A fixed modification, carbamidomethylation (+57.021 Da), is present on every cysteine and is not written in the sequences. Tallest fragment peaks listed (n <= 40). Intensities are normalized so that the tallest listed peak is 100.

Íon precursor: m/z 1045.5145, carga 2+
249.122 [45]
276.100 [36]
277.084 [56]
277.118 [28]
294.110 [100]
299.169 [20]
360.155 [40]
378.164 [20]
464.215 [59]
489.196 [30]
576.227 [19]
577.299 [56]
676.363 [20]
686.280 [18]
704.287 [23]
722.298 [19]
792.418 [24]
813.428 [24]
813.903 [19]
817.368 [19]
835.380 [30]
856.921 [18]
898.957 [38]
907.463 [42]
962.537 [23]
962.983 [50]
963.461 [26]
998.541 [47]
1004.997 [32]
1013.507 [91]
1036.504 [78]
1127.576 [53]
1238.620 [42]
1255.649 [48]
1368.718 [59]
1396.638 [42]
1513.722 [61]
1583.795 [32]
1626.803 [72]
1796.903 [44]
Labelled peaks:
m/z 294.11: y_2
m/z 464.22: y_4
m/z 577.30: y_5
m/z 676.36: y_6
m/z 813.43: y_7
m/z 998.54: y_9
m/z 1127.58: y_10
m/z 1255.65: y_11
m/z 1368.72: y_12
m/z 1583.80: y_14
m/z 792.42: y_14 2+
m/z 856.92: y_15 2+
m/z 907.46: y_16 2+
m/z 277.12: b_2
m/z 378.16: b_3
m/z 722.30: b_6
m/z 835.38: b_7
m/z 1513.72: b_13
m/z 1626.80: b_14
m/z 813.90: b_14 2+
m/z 1796.90: b_16
m/z 898.96: b_16 2+
m/z 962.98: b_17 2+
m/z 276.10: y_2-H2O
m/z 277.08: y_2-NH3
m/z 1238.62: y_11-NH3
m/z 360.16: b_3-H2O
m/z 489.20: b_4-H2O
m/z 576.23: b_5-H2O
m/z 704.29: b_6-H2O
m/z 817.37: b_7-H2O
m/z 1396.64: b_12-H2O
m/z 249.12: a_2
m/z 1013.51: parent-CH4SO 2+
m/z 1036.50: parent-H2O 2+
m/z 299.17: int(GLQ)
Top hit: EFTESQLQEGKHVIGLQM[Oxidation]
Match probability: 99%
Mods: oxidation on M18
Molecular formula: C90H144N24O31S
Theoretical neutral mass: 2089.0150 Da
Share of listed intensity explained: 94%
Cleavages seen: 13 of 17
Observed mass: 2089.014 Da

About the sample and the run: Sample source (organism): Homo sapiens. The peptide ions were fragmented by HCD.